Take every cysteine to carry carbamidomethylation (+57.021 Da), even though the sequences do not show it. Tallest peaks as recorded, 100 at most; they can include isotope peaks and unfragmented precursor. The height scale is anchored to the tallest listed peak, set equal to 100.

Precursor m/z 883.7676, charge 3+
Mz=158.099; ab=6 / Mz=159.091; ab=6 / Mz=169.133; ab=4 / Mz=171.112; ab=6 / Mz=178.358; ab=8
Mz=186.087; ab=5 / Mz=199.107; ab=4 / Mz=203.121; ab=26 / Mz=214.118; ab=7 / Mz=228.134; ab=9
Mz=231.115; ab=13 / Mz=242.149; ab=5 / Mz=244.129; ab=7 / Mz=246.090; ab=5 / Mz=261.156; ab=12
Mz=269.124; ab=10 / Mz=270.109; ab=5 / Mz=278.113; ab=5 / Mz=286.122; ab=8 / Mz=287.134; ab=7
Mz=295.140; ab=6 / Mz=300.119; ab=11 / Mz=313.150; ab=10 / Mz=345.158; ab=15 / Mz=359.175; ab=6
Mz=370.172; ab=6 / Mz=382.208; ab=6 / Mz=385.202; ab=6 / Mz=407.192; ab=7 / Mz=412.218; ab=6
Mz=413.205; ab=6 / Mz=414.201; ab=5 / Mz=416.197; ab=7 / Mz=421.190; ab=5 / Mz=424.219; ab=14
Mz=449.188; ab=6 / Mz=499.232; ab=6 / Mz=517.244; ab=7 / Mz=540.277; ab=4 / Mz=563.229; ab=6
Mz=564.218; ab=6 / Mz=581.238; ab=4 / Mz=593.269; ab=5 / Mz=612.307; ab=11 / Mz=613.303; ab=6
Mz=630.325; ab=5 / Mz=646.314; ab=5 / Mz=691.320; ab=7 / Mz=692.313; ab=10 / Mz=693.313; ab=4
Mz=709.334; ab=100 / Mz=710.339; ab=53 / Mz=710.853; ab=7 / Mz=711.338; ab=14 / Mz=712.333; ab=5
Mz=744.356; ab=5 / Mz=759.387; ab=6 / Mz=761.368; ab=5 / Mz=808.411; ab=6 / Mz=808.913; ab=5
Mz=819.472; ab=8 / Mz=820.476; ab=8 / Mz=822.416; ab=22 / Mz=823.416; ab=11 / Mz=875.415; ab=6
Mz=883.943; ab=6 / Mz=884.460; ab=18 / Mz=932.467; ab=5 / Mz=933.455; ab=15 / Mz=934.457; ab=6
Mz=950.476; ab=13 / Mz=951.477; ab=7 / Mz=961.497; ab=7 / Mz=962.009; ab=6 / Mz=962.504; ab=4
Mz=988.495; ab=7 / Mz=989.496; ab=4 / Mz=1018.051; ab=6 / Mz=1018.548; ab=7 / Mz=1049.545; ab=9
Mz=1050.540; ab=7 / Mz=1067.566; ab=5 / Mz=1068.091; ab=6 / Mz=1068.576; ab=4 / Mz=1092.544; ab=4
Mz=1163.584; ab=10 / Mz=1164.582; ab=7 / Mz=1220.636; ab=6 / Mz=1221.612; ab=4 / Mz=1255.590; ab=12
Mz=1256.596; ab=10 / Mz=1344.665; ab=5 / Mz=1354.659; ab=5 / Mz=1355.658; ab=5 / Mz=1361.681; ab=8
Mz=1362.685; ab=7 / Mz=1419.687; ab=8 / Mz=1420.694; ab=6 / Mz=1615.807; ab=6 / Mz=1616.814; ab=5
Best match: MVNATLMNIADNPTNVQLPGMYNK
Estimated confidence: near certain
Backbone bonds with an ion: 16 of 23
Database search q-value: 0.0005
Observed mass: 2648.281 Da
Order taken from the database: M1-V2, A10-N12, P13-T14, P19-M21, N23-K24
Explained peaks: 261.156: y2+ +NK | 424.219: y3+ +Y | 709.334: y6+ +PGM | 822.416: y7+ +L | 950.476: y8+ +Q | 1049.545: y9+ +V | 1163.584: y10+ +N | 1361.681: y12+ +PT | 231.115: b2+ +MV | 345.158: b3+ +N | 416.197: b4+ +A | 517.244: b5+ +T | 630.325: b6+ +L | 761.368: b7+ +M | 875.415: b8+ +N | 988.495: b9+ +I | 244.129: y2-NH3+ | 407.192: y3-NH3+ | 692.313: y6-NH3+ | 933.455: y8-NH3+ | 1344.665: y12-NH3+ | 499.232: b5-H2O+ | 613.303: b6-NH3+ | 203.121: a2+ | 171.112: internal PT-CO | 186.087: internal NA | 199.107: internal PT | 214.118: internal VN | 228.134: internal NI | 242.149: internal QL | 246.090: internal MN | 269.124: internal NAT-H2O | 278.113: internal YN | 286.122: internal PGM | 287.134: internal NAT | 295.140: internal NPT-H2O | 313.150: internal NPT | 359.175: internal LMN | 412.218: internal PTNV | 414.201: internal NIAD | 449.188: internal PGMY | 540.277: internal PTNVQ | 563.229: internal PGMYN | 693.313: y6-NH3+ M+1 | 710.339: y6+ M+1 | 711.338: y6+ M+2 | 823.416: y7+ M+1 | 934.457: y8-NH3+ M+1 | 951.477: y8+ M+1 | 989.496: b9+ M+1 | 1050.540: y9+ M+1 | 1164.582: y10+ M+1 | 1362.685: y12+ M+1

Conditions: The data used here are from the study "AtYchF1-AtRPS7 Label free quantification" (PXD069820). Species: Arabidopsis thaliana. Recorded for this sample: material: whole seedlings; time: 11 days old. Proteins were digested with trypsin. MS instrument: Orbitrap Fusion Lumos | fragmentation: HCD.